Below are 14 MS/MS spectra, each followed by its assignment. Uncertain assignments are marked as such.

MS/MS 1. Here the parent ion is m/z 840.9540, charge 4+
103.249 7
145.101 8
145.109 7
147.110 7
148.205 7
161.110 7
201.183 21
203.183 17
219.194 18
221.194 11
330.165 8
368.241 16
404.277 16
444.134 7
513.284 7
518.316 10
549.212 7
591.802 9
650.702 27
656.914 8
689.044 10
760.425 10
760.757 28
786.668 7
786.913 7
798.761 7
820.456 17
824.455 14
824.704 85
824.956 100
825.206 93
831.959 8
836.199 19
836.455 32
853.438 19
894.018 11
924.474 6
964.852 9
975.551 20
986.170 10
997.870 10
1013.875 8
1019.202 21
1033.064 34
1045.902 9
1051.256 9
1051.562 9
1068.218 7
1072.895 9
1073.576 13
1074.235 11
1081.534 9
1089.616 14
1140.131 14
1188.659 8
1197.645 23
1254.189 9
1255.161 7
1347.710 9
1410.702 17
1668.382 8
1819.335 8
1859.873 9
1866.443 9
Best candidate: [iTRAQ8plex]-VNSM[Oxidation]TIDTIDYTNK[iTRAQ8plex]QFEAGK[iTRAQ8plex]R as its M+1 isotope - secure
Assigned peaks: 330.165: internal TID, 368.241: y4^2+, 404.277: b1, 518.316: b2, 650.702: y11^3+, 689.044: y12^3+, 760.425: y14^3+, 760.757: y14^3+ isotope, 798.761: y15^3+, 824.704: precursor-CH4SO^4+, 824.956: precursor-CH4SO^4+ isotope, 825.206: precursor-CH4SO^4+ 2nd isotope, 836.199: precursor-H2O^4+, 836.455: y16^3+, 853.438: b5, 894.018: y10^2+, 975.551: y11^2+, 986.170: y20^3+, 1033.064: y12^2+, 1081.534: b7, 1089.616: y13^2+, 1140.131: y14^2+, 1188.659: y15-H2O^2+, 1197.645: y15^2+, 1254.189: y16^2+, 1410.702: b10

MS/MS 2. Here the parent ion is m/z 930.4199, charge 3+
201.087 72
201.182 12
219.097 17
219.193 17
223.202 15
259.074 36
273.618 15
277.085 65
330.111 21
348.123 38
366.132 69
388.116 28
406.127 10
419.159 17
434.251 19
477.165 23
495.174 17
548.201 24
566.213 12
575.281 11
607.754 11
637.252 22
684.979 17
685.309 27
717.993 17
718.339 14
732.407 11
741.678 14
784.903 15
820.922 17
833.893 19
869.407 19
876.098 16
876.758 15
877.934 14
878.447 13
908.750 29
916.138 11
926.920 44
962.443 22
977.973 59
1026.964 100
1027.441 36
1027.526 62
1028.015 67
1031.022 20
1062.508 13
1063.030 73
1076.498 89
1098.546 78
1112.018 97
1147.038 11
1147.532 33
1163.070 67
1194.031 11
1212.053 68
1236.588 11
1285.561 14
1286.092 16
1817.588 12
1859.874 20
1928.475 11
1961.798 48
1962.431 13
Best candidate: [iTRAQ8plex]-EIS[Phospho]EEM[Oxidation]DK[iTRAQ8plex]ADAEVAAEM[Oxidation]EA as its M+1 isotope - secure
Assigned peaks: 201.087: y2-H2O, 219.097: y2, 259.074: internal EM[Oxidation]-H2O, 277.085: internal EM[Oxidation], 348.123: y3-H2O, 366.132: y3, 388.116: internal EEM[Oxidation]-H2O, 406.127: internal EEM[Oxidation], 419.159: internal AAEM[Oxidation], 434.251: b1, 477.165: y4-H2O, 495.174: y4, 548.201: y5-H2O, 566.213: y5, 637.252: y6, 784.903: b8-H3PO4^2+, 833.893: b8^2+, 869.407: b9^2+, 877.934: b10-H3PO4^2+, 878.447: b10-H3PO4^2+ isotope, 908.750: precursor-CH4SO^3+, 926.920: b10^2+, 962.443: b11^2+, 977.973: b12-H3PO4^2+, 1026.964: b12^2+, 1027.526: b13-H3PO4^2+, 1028.015: b13-H3PO4^2+ isotope, 1063.030: b14-H3PO4^2+, 1076.498: b13^2+, 1098.546: b15-H3PO4^2+, 1112.018: b14^2+, 1147.532: b15^2+, 1163.070: b16-H3PO4^2+, 1212.053: b16^2+, 1236.588: b17-H3PO4^2+, 1285.561: b17^2+, 1859.874: b11-CH4SO

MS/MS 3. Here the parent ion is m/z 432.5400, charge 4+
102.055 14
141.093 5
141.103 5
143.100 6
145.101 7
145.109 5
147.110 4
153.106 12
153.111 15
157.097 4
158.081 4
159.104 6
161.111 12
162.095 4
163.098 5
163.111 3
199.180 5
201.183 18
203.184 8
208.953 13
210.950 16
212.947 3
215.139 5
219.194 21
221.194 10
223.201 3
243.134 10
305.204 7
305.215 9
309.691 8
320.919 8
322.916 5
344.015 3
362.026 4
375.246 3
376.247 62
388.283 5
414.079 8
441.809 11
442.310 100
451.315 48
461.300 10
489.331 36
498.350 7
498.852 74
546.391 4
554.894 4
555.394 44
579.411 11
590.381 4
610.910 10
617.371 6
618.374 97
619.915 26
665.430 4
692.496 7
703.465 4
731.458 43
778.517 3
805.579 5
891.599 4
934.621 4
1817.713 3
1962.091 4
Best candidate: [iTRAQ8plex]-AIEILK[iTRAQ8plex]K[iTRAQ8plex] - secure
Assigned peaks: 102.055: Imm-E, 215.139: internal IE-CO, 243.134: internal IE, 305.215: tag ion, 376.247: b1, 442.310: y2^2+, 451.315: y1, 489.331: b2, 498.852: y3^2+, 546.391: internal LK[iTRAQ8plex], 555.394: y4^2+, 590.381: a3, 610.910: y5-H2O^2+, 618.374: b3, 619.915: y5^2+, 703.465: a4, 731.458: b4

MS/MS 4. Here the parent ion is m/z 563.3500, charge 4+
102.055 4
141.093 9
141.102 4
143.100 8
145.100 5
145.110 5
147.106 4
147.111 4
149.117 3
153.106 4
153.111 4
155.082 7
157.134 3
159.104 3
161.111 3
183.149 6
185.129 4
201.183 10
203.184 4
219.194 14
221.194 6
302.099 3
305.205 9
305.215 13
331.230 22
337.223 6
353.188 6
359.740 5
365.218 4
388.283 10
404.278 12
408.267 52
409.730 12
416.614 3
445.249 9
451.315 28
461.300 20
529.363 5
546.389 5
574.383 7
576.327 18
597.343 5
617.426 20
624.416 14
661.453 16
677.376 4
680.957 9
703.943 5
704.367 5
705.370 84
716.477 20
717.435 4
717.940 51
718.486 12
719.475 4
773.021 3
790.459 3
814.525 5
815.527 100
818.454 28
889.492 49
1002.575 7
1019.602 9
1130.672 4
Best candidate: [iTRAQ8plex]-VGDEIALK[iTRAQ8plex]PGPIK[iTRAQ8plex] as its M+1 isotope - secure
Assigned peaks: 102.055: Imm-E, 155.082: internal PG, 157.134: internal IA-CO, 185.129: internal IA, 302.099: internal GDE, 305.215: tag ion, 331.230: y3^2+, 359.740: y4^2+, 365.218: internal PGPI, 404.278: b1, 408.267: y5^2+, 416.614: y6^3+, 451.315: y1, 461.300: b2, 546.389: y2-H2O, 576.327: b3, 617.426: internal ALK[iTRAQ8plex], 624.416: y6^2+, 661.453: y3, 677.376: a4, 680.957: y7^2+, 705.370: b4, 716.477: y8^2+, 717.940: b8^2+, 773.021: y9^2+, 790.459: a5, 815.527: y5, 818.454: b5, 889.492: b6, 1002.575: b7

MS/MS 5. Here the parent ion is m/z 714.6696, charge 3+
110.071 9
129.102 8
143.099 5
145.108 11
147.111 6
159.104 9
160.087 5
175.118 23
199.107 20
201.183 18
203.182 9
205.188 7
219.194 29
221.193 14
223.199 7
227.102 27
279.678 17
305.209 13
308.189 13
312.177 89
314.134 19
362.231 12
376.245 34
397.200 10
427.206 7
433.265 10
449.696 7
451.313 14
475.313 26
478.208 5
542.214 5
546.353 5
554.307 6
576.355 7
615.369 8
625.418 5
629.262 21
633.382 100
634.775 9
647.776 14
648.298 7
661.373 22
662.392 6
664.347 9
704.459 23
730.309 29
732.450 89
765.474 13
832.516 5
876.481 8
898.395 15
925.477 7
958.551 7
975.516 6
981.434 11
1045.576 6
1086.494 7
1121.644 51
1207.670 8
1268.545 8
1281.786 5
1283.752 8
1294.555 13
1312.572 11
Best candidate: [iTRAQ8plex]-AVTGVPESTS[Phospho]VTSDDHR - probable
Assigned peaks: 110.071: Imm-H, 175.118: y1, 199.107: internal PE-CO, 227.102: internal PE, 305.209: tag ion, 312.177: y2, 314.134: internal PES, 376.245: b1, 427.206: y3, 449.696: y8-H3PO4^2+, 475.313: b2, 576.355: b3, 615.369: b4-H2O, 629.262: y5, 633.382: b4, 704.459: a5, 730.309: y6, 732.450: b5, 898.395: y8-H3PO4, 958.551: b7, 1045.576: b8, 1086.494: y10-H3PO4, 1312.572: y12-H3PO4

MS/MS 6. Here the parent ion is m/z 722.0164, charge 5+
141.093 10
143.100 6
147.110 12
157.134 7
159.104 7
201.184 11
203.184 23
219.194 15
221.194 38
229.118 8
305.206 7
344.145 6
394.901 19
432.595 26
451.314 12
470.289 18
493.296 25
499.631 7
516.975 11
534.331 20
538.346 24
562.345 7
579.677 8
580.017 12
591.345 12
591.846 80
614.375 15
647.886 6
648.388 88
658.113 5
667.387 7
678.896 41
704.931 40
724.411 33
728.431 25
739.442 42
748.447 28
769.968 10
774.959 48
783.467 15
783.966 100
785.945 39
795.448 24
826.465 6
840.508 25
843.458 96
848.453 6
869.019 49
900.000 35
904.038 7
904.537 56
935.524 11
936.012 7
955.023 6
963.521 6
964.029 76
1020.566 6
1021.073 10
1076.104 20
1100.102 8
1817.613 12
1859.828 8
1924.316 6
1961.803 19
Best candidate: [iTRAQ8plex]-TSAAK[iTRAQ8plex]DILSAIGALDDVEK[iTRAQ8plex]AGESK[iTRAQ8plex] - secure
Assigned peaks: 229.118: internal DI, 305.206: tag ion, 344.145: internal LDD, 451.314: y1, 534.331: b5^2+, 538.346: y2, 562.345: internal EK[iTRAQ8plex], 591.846: b6^2+, 614.375: y6^2+, 648.388: b7^2+, 667.387: y3, 678.896: y7^2+, 704.931: b8^2+, 724.411: y4, 728.431: y8^2+, 739.442: b9-H2O^2+, 748.447: b9^2+, 774.959: b10-H2O^2+, 783.966: b10^2+, 785.945: y9^2+, 795.448: y5, 840.508: b11^2+, 843.458: y10^2+, 869.019: b12^2+, 900.000: y11^2+, 904.537: b13^2+, 935.524: y12^2+, 936.012: y12^2+ isotope, 955.023: y13-H2O^2+, 964.029: y13^2+, 1020.566: y14^2+, 1021.073: y14^2+ isotope, 1076.104: b16^2+

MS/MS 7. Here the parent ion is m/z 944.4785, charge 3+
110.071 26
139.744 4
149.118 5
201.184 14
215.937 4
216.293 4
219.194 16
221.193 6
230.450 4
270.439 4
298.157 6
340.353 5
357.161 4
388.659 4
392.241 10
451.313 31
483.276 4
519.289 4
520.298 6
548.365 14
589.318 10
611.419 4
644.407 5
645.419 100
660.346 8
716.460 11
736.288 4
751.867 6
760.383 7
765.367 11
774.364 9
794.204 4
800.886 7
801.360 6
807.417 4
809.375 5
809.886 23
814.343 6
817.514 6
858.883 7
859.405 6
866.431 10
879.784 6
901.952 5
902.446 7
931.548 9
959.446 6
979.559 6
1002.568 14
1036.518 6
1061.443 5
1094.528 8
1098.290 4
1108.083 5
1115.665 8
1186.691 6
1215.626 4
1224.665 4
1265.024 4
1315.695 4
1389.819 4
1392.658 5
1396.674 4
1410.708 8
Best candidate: [iTRAQ8plex]-SQS[Phospho]AFTADTQSHAIANTAPPK[iTRAQ8plex] - probable
Assigned peaks: 110.071: Imm-H, 392.241: b1, 451.313: y1, 520.298: b2, 548.365: y2, 589.318: b3-H3PO4, 645.419: y3, 660.346: b4-H3PO4, 716.460: y4, 774.364: b12-H3PO4^2+, 807.417: b5-H3PO4, 809.886: b13-H3PO4^2+, 814.343: b12-H2O^2+, 817.514: y5, 858.883: b13^2+, 866.431: b14-H3PO4^2+, 901.952: b15-H3PO4^2+, 902.446: b15-H3PO4^2+ isotope, 931.548: y6, 1002.568: y7, 1094.528: b8-H3PO4, 1115.665: y8, 1186.691: y9

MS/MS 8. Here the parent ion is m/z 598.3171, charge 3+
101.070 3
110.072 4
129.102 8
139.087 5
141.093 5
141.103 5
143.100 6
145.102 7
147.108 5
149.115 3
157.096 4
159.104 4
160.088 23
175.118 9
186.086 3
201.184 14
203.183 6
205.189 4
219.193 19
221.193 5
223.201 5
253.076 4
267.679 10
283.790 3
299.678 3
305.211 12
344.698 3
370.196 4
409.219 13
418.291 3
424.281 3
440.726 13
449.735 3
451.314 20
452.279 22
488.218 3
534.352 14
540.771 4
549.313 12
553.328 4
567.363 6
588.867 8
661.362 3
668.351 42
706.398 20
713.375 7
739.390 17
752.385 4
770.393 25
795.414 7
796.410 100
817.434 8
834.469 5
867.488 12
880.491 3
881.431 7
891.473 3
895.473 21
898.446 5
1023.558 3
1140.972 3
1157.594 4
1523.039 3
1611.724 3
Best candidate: [iTRAQ8plex]-FTDAGVQGDM[Oxidation]K[iTRAQ8plex] - secure
Assigned peaks: 101.070: Imm-Q, 129.102: internal GV-CO, 157.096: internal GV, 186.086: internal QG, 267.679: y2-CH4SO^2+, 299.678: y2^2+, 305.211: tag ion, 424.281: a1, 440.726: y5-H2O^2+, 449.735: y5^2+, 451.314: y1, 452.279: b1, 534.352: y2-CH4SO, 553.328: b2, 668.351: b3, 706.398: y4-CH4SO, 713.375: y3, 739.390: b4, 752.385: y4-H2O, 770.393: y4, 796.410: b5, 867.488: a6, 881.431: y5-NH3, 895.473: b6, 898.446: y5

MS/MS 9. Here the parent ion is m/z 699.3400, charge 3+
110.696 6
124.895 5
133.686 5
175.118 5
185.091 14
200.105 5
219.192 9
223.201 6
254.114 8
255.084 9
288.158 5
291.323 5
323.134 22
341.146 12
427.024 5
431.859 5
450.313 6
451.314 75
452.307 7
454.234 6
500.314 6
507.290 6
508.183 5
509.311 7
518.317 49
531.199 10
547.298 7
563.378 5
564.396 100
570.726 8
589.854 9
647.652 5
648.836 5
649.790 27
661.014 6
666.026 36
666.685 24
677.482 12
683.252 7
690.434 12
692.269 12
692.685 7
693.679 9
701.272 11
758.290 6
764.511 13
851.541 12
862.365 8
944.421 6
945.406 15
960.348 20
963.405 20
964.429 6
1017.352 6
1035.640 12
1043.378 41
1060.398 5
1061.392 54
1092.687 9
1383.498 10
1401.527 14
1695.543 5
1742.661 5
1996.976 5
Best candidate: [iTRAQ8plex]-DS[Phospho]DEETPSSSLLK[iTRAQ8plex] - probable
Assigned peaks: 185.091: internal PS, 288.158: internal SSL, 451.314: y1, 509.311: y7-H2O^2+, 518.317: y7^2+, 564.396: y2, 666.685: precursor-H3PO4^3+, 677.482: y3, 764.511: y4, 851.541: y5, 862.365: b5-H3PO4, 960.348: b5, 963.405: b6-H3PO4, 1035.640: y7, 1043.378: b6-H2O, 1061.392: b6, 1401.527: b10-H2O

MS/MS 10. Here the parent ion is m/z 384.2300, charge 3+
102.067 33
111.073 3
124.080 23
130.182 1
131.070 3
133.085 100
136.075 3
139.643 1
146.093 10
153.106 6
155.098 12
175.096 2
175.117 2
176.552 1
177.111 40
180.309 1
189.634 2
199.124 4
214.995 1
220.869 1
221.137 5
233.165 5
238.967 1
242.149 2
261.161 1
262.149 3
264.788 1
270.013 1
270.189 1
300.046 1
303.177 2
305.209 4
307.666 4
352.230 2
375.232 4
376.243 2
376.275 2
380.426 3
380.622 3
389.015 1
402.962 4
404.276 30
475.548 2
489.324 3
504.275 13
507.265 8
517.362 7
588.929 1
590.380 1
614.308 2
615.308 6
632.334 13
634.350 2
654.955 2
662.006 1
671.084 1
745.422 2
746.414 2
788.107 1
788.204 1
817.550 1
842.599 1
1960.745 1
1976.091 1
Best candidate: no reliable match

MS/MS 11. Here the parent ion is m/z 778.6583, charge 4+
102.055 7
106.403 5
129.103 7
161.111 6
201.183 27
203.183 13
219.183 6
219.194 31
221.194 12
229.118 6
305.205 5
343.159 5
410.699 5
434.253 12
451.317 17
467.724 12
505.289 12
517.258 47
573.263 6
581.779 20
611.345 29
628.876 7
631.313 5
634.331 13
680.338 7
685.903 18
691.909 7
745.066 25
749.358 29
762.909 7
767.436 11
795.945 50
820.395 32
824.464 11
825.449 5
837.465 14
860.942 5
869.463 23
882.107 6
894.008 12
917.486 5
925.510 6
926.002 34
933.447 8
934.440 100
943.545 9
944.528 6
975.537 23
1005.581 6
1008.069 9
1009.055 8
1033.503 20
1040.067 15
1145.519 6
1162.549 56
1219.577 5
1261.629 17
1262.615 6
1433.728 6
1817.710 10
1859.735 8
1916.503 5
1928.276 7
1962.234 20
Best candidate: [iTRAQ8plex]-EAEDANVEVLM[Oxidation]GYNK[iTRAQ8plex]NVC[Carbamidomethyl]K[iTRAQ8plex] - secure
Assigned peaks: 102.055: Imm-E, 229.118: internal VE, 343.159: internal NVE, 434.253: b1, 451.317: y1, 505.289: b2, 611.345: y2, 628.876: y5^2+, 634.331: b3, 685.903: y6^2+, 749.358: b4, 767.436: y7^2+, 795.945: y8^2+, 820.395: b5, 824.464: y4, 837.465: y9-CH4SO^2+, 860.942: y9-NH3^2+, 869.463: y9^2+, 894.008: y10-CH4SO^2+, 917.486: y10-NH3^2+, 926.002: y10^2+, 934.440: b6, 943.545: y11-CH4SO^2+, 975.537: y11^2+, 1008.069: y12-CH4SO^2+, 1033.503: b7, 1040.067: y12^2+, 1145.519: b8-NH3, 1162.549: b8, 1261.629: b9, 1262.615: b9 isotope

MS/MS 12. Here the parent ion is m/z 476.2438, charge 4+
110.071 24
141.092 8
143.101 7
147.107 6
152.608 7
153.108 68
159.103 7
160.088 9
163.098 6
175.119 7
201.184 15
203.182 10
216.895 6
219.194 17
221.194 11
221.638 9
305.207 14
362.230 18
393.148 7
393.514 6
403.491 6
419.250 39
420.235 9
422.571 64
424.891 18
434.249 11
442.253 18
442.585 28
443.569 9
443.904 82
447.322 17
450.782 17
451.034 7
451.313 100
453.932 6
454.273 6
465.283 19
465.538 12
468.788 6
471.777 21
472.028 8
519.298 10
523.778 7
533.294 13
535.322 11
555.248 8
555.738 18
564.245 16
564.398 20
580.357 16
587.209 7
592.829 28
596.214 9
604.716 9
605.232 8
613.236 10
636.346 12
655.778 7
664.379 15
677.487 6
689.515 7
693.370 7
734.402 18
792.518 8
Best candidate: [iTRAQ8plex]-NNSDS[Phospho]AHDLLK[iTRAQ8plex] - probable or [iTRAQ8plex]-NNS[Phospho]DSAHDLLK[iTRAQ8plex] - outside chance
The peaks do not settle the modification site.
Assigned peaks for the first candidate: 110.071: Imm-H, 305.207: tag ion, 419.250: b1, 451.313: y1, 465.283: y5^2+, 533.294: b2, 535.322: y7-H3PO4^2+, 555.738: b7^2+, 564.245: b8-H3PO4^2+, 564.398: y2, 592.829: y8-H3PO4^2+, 604.716: b8-NH3^2+, 613.236: b8^2+, 636.346: y9-H3PO4^2+, 677.487: y3, 693.370: y10-H3PO4^2+, 792.518: y4

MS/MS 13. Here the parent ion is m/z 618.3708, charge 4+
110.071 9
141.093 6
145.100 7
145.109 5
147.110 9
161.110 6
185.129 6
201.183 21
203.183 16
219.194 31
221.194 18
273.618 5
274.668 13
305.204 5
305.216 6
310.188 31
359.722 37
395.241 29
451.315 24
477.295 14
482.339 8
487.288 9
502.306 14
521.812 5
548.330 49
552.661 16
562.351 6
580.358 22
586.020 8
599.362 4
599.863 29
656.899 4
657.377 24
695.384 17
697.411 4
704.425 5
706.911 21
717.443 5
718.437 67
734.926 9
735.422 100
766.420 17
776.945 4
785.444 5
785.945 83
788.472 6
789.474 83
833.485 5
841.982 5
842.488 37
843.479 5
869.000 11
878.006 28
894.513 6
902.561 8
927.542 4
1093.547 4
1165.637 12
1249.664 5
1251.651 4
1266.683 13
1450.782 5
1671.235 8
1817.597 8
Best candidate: unassigned

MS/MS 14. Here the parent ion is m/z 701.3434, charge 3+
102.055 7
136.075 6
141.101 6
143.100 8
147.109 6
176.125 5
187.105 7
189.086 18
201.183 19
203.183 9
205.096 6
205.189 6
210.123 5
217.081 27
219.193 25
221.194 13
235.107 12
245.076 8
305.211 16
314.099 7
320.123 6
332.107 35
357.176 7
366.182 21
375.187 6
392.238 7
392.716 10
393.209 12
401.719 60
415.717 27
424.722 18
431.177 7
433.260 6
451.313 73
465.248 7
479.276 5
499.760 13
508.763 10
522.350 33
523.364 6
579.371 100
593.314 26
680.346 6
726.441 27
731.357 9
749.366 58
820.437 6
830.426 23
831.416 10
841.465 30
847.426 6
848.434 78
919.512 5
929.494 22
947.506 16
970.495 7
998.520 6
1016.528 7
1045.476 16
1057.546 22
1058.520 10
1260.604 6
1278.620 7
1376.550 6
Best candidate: [iTRAQ8plex]-NMAAS[Phospho]SVSDEFGAK[iTRAQ8plex] - favoured or [iTRAQ8plex]-NMAASS[Phospho]VSDEFGAK[iTRAQ8plex] - outside chance
The peaks do not settle the modification site.
Assigned peaks for the first candidate: 102.055: Imm-E, 305.211: tag ion, 314.099: internal SDE-H2O, 332.107: internal SDE, 431.177: internal VSDE, 451.313: y1, 522.350: y2, 579.371: y3, 593.314: a3, 726.441: y4, 848.434: b6-H3PO4, 947.506: b7-H3PO4, 970.495: y6, 1045.476: b7, 1057.546: y7, 1376.550: b10

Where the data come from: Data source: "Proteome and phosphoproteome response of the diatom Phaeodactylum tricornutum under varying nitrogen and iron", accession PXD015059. Species: Phaeodactylum tricornutum. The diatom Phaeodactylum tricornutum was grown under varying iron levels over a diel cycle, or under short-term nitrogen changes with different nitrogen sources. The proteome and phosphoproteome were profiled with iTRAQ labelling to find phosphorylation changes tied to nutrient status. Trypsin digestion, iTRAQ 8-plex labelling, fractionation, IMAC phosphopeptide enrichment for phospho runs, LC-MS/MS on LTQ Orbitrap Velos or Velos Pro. The data come from LTQ Orbitrap Velos.